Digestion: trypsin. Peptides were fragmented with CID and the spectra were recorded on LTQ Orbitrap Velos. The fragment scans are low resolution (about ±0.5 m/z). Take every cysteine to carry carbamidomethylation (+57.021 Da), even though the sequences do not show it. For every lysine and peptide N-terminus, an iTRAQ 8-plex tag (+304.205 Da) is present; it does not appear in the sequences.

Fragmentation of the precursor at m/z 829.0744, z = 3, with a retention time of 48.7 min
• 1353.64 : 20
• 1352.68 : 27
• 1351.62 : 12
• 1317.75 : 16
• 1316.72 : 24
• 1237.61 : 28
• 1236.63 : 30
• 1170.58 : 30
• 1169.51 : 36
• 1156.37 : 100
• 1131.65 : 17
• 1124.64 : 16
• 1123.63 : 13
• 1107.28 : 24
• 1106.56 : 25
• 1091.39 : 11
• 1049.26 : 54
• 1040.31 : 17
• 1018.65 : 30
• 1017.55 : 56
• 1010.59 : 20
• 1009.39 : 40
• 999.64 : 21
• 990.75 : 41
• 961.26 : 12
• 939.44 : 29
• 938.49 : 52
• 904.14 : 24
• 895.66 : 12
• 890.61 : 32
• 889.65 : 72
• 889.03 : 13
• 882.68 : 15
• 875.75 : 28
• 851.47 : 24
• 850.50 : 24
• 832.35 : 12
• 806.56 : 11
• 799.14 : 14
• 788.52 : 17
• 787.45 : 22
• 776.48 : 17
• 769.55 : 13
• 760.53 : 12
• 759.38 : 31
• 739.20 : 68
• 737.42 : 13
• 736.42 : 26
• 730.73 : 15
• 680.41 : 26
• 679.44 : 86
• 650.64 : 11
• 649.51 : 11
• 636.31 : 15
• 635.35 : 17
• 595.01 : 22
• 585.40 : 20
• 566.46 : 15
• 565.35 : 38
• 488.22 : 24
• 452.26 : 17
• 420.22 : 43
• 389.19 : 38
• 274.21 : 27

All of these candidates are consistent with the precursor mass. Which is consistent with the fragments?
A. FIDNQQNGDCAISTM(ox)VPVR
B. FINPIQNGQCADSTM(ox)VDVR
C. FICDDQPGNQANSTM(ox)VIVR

Choice B, FINPIQNGQCADSTM(ox)VDVR. The b and y ions that match come to 6 for A, 21 for B and 7 for C.

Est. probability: 0.99
Marked peaks: y2 at 274.21; y3 at 389.19; b1 at 452.26; y4 at 488.22; b2 at 565.35; b2 isotope at 566.46; y10++ at 585.40; y5 at 635.35; y11++ at 649.51; b3 at 679.44; b3 isotope at 680.41; y6 at 736.42; y6 isotope at 737.42; b10++ at 739.20; b4 at 776.48; y14++ at 799.14; b13++ at 875.75; b5 at 889.65; b5 isotope at 890.61; y16++ at 904.14; y8 at 938.49; y8 isotope at 939.44; y17++ at 961.26; b15-H2O++ at 990.75; b6-H2O or b15++ at 999.64; y9 at 1009.39; y9 isotope at 1010.59; y18++ or b6 at 1017.55; b16++ at 1049.26; b17++ at 1106.56; b7 at 1131.65; b18++ at 1156.37; y10 at 1169.51; y10 isotope at 1170.58; b9 at 1316.72; b9 isotope at 1317.75